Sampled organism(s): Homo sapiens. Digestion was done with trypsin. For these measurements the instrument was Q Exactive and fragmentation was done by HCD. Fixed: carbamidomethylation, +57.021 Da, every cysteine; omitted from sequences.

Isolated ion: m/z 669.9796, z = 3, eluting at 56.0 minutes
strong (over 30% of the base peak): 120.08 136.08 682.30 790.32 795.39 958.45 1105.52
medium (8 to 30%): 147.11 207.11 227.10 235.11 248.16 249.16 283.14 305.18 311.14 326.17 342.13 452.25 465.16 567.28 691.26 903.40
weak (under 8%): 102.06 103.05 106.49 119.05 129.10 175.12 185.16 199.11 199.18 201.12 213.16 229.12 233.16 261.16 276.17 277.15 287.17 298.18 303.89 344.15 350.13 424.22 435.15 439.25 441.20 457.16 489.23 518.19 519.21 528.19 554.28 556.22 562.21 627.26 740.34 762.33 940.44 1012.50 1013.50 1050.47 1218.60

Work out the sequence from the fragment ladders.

The precursor sits at m/z 669.9796 with charge 3+, so the neutral mass is 2006.917 Da.

y series (read from the C-terminus; start 19.018, water plus a proton):
y1 147.11: +128.09 = K
y2 248.16: +101.05 = T
y3 305.18: +57.02 = G
y4 452.25: +147.07 = F
y5 567.28: +115.03 = D
y6 682.30: +115.02 = D
y7 795.39: +113.09 = L/I
y8 958.45: +163.06 = Y
y9 1105.52: +147.07 = F
y10 1218.60: +113.08 = L/I
From the last y ion up to MH+: 789.32 = a gap that this step does not resolve

For the b series, read from the N-terminus and start from a proton (1.007):
b2 235.11: +234.10 = a gap that could be A + Y, or F + S, or H + P
b3 350.13: +115.02 = D
b4 465.16: +115.03 = D
b5 562.21: +97.05 = P
b6 691.26: +129.05 = E
b7 790.32: +99.06 = V
b8 903.40: +113.08 = L/I
b9 1050.47: +147.07 = F

Partial sequence: [234.10]DDPEVLFYLDDFGTK. L stands for leucine or isoleucine, which have the same mass.

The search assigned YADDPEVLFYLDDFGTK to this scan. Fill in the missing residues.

234.10 Da is YA, whose residues add up to 234.100.
Total: 2006.915 Da calculated, 2006.917 Da from the precursor.

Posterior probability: 99%
Marked peaks: 102.06 is imm. E, 120.08 is imm. F, 129.10 is y1-H2O, 136.08 is imm. Y, 147.11 is y1, 185.16 is internal VL-CO, 199.11 is internal PE-CO, 201.12 is internal EV-CO, 207.11 is a2, 213.16 is internal VL, 227.10 is internal PE, 229.12 is internal EV, 233.16 is internal LF-CO, 235.11 is b2, 248.16 is y2, 249.16 is internal YL-CO, 261.16 is internal LF, 277.15 is internal YL, 283.14 is internal FY-CO, 287.17 is y3-H2O, 305.18 is y3, 311.14 is internal FY, 326.17 is internal PEV, 342.13 is internal DPE, 344.15 is internal LDD, 350.13 is b3, 424.22 is internal LFY, 435.15 is internal DDFG, 439.25 is internal PEVL, 441.20 is internal DPEV, 452.25 is y4, 457.16 is internal DDPE, 465.16 is b4, 562.21 is b5, 567.28 is y5, 682.30 is y6, 691.26 is b6, 762.33 is a7, 790.32 is b7, 795.39 is y7, 903.40 is b8, 940.44 is y8-H2O, 958.45 is y8, 1050.47 is b9, 1105.52 is y9, 1218.60 is y10